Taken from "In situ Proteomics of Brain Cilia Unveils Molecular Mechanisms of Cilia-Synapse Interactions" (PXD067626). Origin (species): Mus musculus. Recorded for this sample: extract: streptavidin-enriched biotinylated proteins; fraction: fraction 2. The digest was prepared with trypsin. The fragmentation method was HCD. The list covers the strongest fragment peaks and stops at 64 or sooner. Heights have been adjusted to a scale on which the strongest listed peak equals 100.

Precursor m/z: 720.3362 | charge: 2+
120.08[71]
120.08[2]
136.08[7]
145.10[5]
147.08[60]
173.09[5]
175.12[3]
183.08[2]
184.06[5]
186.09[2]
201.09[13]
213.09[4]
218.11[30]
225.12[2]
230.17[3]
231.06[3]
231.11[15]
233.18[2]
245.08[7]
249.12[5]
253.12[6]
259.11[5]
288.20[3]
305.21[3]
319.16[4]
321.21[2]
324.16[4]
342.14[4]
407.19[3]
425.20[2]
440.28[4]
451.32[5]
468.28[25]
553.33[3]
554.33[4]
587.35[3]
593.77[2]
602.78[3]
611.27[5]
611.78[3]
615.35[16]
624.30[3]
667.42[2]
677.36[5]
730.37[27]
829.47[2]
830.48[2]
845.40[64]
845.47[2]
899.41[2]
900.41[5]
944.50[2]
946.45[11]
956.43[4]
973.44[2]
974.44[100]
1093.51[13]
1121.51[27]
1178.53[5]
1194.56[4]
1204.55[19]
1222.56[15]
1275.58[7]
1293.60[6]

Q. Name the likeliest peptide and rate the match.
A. {"(+304.21)-YFDDEFTAQ": "99%"}

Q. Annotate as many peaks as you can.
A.
147.08: y1
218.11: y2
319.16: y3
468.28: b1
615.35: b2
730.37: b3
845.40: b4
974.44: b5
1121.51: b6
1222.56: b7
1293.60: b8
201.09: y2-NH3
956.43: b5-H2O
1204.55: b7-H2O
1275.58: b8-H2O
440.28: a1
587.35: a2
946.45: a5
1093.51: a6
1194.56: a7
145.10: internal TA-CO
173.09: internal TA
231.06: internal DD
231.11: internal FT-H2O
245.08: internal DE
249.12: internal FT
120.08: Imm-F
136.08: Imm-Y
305.21: whole tag